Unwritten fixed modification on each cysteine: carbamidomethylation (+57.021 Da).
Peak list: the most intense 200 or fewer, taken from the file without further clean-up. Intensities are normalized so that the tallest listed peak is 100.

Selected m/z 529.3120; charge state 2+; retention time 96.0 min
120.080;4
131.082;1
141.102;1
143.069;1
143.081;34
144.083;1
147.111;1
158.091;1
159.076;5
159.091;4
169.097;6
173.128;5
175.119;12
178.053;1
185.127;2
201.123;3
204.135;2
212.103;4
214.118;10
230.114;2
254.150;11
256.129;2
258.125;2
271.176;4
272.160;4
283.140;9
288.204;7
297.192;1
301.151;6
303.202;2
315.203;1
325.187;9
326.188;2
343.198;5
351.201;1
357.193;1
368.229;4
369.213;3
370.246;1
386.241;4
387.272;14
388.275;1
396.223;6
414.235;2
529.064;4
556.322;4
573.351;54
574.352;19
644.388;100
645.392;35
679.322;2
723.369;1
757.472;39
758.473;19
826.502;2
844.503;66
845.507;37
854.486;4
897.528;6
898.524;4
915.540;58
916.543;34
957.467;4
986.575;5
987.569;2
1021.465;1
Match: AAASLAWVLR
Confidence: 0.99
Elemental formula: C49H80N14O12; Mass error: +1.4 ppm; Protein match: Calmodulin-regulated spectrin-associated protein 3 (CAMSAP3, Q9P1Y5); Precursor neutral mass: 1056.609 Da; Residues whose order the peaks leave open: none
Fragment assignments:
internal-AS-CO 131.082
b(2) 143.081
b(2) iso1 144.083
y(1)-NH3 158.091
internal-AS 159.076
immonium W 159.091
internal-SL-CO 173.128
y(1) 175.119
internal-LA 185.127
internal-SL 201.123
internal-AAS-H2O 212.103
b(3) 214.118
internal-AAS 230.114
internal-ASL-H2O 254.150
internal-AW 258.125
y(2)-NH3 271.176
internal-ASL 272.160
b(4)-H2O 283.140
y(2) 288.204
b(4) 301.151
internal-AASL 343.198
internal-AWV 357.193
y(3)-NH3 370.246
a(5) 386.241
y(3) 387.272
y(3) iso1 388.275
b(5)-H2O 396.223
b(5) 414.235
y(4)-NH3 556.322
y(4) 573.351
y(4) iso1 574.352
y(5) 644.388
y(5) iso1 645.392
y(6) 757.472
y(6) iso1 758.473
y(7)-H2O 826.502
y(7) 844.503
y(7) iso1 845.507
y(8)-H2O 897.528
y(8)-H2O iso1 898.524
y(8) 915.540
y(8) iso1 916.543
y(9) 986.575

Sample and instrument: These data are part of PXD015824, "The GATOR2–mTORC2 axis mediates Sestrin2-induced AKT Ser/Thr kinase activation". Source organism: Homo sapiens. Experimental condition: strain: HepG2; material: cell lysate; extract: anti-Flag pull-down; time: 24 h after adenovirus. Proteolytic enzyme: trypsin. For these measurements the instrument was Orbitrap Fusion and fragmentation was done by HCD.